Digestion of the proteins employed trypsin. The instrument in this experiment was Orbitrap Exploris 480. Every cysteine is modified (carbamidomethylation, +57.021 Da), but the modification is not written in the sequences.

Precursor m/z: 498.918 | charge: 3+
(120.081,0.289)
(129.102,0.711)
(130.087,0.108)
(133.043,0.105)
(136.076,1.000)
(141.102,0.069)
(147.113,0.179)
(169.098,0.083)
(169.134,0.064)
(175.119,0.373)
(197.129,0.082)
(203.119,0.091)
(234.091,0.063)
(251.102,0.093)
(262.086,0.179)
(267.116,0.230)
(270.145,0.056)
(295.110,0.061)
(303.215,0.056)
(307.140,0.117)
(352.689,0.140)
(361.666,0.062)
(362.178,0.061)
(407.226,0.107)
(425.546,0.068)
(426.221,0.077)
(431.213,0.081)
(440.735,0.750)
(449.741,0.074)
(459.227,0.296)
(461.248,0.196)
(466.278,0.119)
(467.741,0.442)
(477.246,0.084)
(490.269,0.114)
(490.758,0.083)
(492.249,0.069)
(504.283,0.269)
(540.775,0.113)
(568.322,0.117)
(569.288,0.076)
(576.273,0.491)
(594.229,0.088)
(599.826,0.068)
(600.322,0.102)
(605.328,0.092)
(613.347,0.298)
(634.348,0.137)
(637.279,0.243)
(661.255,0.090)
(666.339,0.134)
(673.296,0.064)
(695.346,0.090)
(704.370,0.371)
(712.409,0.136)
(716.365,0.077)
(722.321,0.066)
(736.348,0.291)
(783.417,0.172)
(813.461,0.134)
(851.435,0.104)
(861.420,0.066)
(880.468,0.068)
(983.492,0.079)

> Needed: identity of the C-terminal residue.
Arginine, i.e. R.

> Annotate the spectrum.
175.119: y1; 303.215: y2; 466.278: y3; 613.347: y4; 712.409: y5; 813.461: y6; 666.339: y10²⁺; 599.826: y9-H2O²⁺; 600.322: y9-NH3²⁺; 634.348: y10-CH4SO²⁺; 251.102: a2; 120.081: immonium F; 136.076: immonium Y

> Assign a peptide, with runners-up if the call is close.
YDQM[Oxidation]KTVFYKR, probability 99%

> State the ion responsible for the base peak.
m/z 136.076 is immonium Y: the immonium ion of tyrosine.

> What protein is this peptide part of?
Apolipoprotein A-II (apoa2, A0A8P4KSP4), residues 33 to 43.

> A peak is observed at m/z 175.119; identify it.
The ion y1 accounts for m/z 175.119: the last residue (R), charge 1+.